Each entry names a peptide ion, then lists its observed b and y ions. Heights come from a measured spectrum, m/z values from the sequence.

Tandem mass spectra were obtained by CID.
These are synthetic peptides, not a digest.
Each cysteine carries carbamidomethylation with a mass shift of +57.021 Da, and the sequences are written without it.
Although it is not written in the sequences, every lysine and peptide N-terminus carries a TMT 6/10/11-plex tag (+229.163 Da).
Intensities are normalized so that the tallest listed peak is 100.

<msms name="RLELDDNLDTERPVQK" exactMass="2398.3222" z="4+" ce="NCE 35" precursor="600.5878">
<mz_values>376.276 486.272 493.303 499.355 515.281 543.827 567.299 628.398 657.883 700.456 707.872 714.904 772.418 829.931 856.509 886.473</mz_values>
<intensity_values>3 64 8 3 3 100 17 3 56 6 8 31 50 6 6 8</intensity_values>
<ion>"y1" "b6++" "y6++" "b2" "y11+++" "y7++" "b12+++" "b3" "y9++" "y4" "b10++" "y10++" "y11++" "y12++" "b5" "y13++"</ion>
</msms>

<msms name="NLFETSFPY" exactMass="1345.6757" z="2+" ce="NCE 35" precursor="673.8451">
<mz_values>279.134 426.202 513.234 604.366 614.282 733.408 834.456 921.488 1068.556</mz_values>
<intensity_values>56 6 2 1 1 2 2 7 100</intensity_values>
<ion>"y2" "y3" "y4" "b3" "y5" "b4" "b5" "b6" "b7"</ion>
</msms>

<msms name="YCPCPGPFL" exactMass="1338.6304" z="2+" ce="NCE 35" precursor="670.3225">
<mz_values>376.223 530.297 553.264 787.381 810.348 947.411 964.422</mz_values>
<intensity_values>8 80 8 6 100 1 17</intensity_values>
<ion>"y3" "y5" "b2" "y7" "b4" "y8" "b6"</ion>
</msms>

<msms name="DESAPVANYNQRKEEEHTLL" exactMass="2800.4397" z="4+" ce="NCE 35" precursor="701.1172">
<mz_values>245.186 345.197 474.240 483.293 561.272 612.335 632.309 644.683 658.680 687.697 692.393 724.053 730.711 747.732 773.725 813.444 819.757 828.430 853.094 890.789 894.976 899.467 951.997 987.516 1037.050 1085.576</mz_values>
<intensity_values>2 2 4 2 7 2 54 5 7 9 7 11 49 4 58 14 100 9 44 9 4 5 19 25 7 9</intensity_values>
<ion>"y2" "b1" "b2" "y4" "b3" "y5" "b4" "b13+++" "y14+++" "b14+++" "y9++" "y16+++" "b15+++" "y17+++" "b16+++" "y11++" "y19+++" "b6" "b18+++" "b19+++" "y12++" "b7" "y13++" "y14++" "y15++" "y16++"</ion>
</msms>

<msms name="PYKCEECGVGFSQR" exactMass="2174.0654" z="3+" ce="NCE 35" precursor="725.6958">
<mz_values>303.178 390.210 424.276 490.286 504.291 537.278 568.812 594.299 633.334 693.368 713.349 741.860 750.389 791.394 819.905 843.401 847.544 893.439 910.420 924.932 936.955 1000.984 1039.463 1168.505 1328.536</mz_values>
<intensity_values>4 12 25 29 29 8 71 50 100 83 58 96 33 96 75 38 4 79 54 25 25 75 42 12 17</intensity_values>
<ion>"y2" "y3" "b3++" "b2" "b4++" "y4" "b5++" "y5" "b6++" "y6" "b7++" "b8++" "y7" "b9++" "b10++" "y12++" "b3" "b11++" "y8" "y13++" "b12++" "b13++" "y9" "y10" "y11"</ion>
</msms>

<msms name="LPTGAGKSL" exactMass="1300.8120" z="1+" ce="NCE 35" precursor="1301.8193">
<mz_values>576.392 598.376 633.413 669.413 704.450 726.435 761.472 862.520 959.572 1083.693 1170.725</mz_values>
<intensity_values>1 1 4 3 2 2 6 2 100 21 13</intensity_values>
<ion>"y3" "b4" "y4" "b5" "y5" "b6" "y6" "y7" "y8" "b7" "b8"</ion>
</msms>

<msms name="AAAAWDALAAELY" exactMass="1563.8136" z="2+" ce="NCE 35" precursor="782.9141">
<mz_values>295.165 424.208 443.282 495.245 566.282 679.366 700.398 886.462 999.546 1070.583 1141.620 1270.663</mz_values>
<intensity_values>25 12 37 12 25 12 25 37 100 87 62 50</intensity_values>
<ion>"y2" "y3" "b3" "y4" "y5" "y6" "b5" "b7" "b8" "b9" "b10" "b11"</ion>
</msms>

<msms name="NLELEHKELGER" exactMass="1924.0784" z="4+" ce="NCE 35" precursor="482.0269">
<mz_values>175.119 304.162 344.213 361.183 366.547 409.561 441.599 447.256 457.297 474.267 484.613 490.270 522.308 527.965 541.315 549.317 584.330 586.340 603.310 613.838 661.895 670.380 699.424 726.417 734.901 791.444 811.469 828.466</mz_values>
<intensity_values>19 4 6 20 66 9 62 53 23 30 6 2 29 3 13 100 73 73 34 48 4 29 26 2 3 3 1 36</intensity_values>
<ion>"y1" "y2" "b1" "y3" "y7+++" "y8+++" "b7+++" "y9+++" "b2" "y4" "b8+++" "y10+++" "b9+++" "y11+++" "b10+++" "y7++" "b11+++" "b3" "y5" "y8++" "b7++" "y9++" "b4" "b8++" "y10++" "y11++" "b10++" "b5"</ion>
</msms>